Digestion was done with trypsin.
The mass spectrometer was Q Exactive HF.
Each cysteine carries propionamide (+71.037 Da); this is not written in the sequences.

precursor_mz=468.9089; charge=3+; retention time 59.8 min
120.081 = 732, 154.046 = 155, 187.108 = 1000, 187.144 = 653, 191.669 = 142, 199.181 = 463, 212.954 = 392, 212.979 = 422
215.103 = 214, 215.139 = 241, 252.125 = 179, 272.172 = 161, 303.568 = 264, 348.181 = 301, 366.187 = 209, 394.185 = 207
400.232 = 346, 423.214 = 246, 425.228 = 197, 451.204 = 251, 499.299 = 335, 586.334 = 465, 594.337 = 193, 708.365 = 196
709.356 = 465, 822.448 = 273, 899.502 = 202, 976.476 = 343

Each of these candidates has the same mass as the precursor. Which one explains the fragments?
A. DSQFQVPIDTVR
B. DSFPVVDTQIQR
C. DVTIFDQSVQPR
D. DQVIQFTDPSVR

C: DVTIFDQSVQPR. b and y ions matched in the spectrum: 1 for A, 0 for B, 6 for C and 0 for D.

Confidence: 99%
Assigned peaks: 120.08 -> Imm-F; 187.11 -> a(2); 215.10 -> b(2); 272.17 -> y(2); 400.23 -> y(3); 499.30 -> y(4); 586.33 -> y(5); 976.48 -> y(8)